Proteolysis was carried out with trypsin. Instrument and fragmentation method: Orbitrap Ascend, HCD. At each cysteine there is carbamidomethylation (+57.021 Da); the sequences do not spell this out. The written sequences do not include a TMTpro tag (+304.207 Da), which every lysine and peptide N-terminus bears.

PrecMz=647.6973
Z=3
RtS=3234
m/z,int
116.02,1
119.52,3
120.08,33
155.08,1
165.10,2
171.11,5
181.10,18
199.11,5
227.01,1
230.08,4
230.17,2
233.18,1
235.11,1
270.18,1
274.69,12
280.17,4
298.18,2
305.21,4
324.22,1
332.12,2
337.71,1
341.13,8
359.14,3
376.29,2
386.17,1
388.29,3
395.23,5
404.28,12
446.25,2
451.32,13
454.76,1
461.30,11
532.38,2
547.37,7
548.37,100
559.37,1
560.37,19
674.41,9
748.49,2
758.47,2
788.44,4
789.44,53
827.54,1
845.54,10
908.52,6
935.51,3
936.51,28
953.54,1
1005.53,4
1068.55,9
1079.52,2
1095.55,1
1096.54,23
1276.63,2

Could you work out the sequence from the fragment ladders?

The 3+ precursor at m/z 647.6973 corresponds to a neutral mass of 1940.070 Da.

y ladder, starting at 19.018 for water plus a proton, read from the C-terminus:
y1 451.32: +432.30 = K(+304.21)
y2 548.37: +97.05 = P
y4 748.49: +200.12 = a gap that fits L/I + S, or T + V (order open)
y5 845.54: +97.05 = P
Last y ion to whole peptide (MH+): 1095.54 = a gap, left open

Reading the b ions from the N-terminus, with a proton (1.007) as the start:
b1 404.28: +403.27 = V with the terminal +304.21
b2 461.30: +57.02 = G
b3 560.37: +99.07 = V
b4 674.41: +114.04 = N
b5 789.44: +115.03 = D
b6 936.51: +147.07 = F
b7 1096.54: +160.03 = C(+57.02)

Combined: VGVNDFCP[200.12 Da]PK. These steps give only the mass of each gap.

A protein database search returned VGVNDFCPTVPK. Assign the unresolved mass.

200.12 Da is TV, whose residues add up to 200.116.
The whole peptide comes to 1940.069 Da, against 1940.070 measured.

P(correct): 0.99
Fragment assignments:
ion	m/z
y1+	451.32
y2+	548.37
y2++	274.69
y3++	324.22
y4+	748.49
y5+	845.54
b1+	404.28
b2+	461.30
b3+	560.37
b4+	674.41
b5+	789.44
b6+	936.51
b7+	1096.54
y5-H2O+	827.54
b7-NH3+	1079.52
b9-H2O+	1276.63
a1+	376.29
a3+	532.38
a6+	908.52
a7+	1068.55
PT-CO internal	171.11
PT-H2O internal	181.10
PT internal	199.11
ND internal	230.08
PTV-H2O internal	280.17
PTV internal	298.18
CPT-H2O internal	341.13
CPT internal	359.14
GVND internal	386.17
immonium F	120.08
intact tag	305.21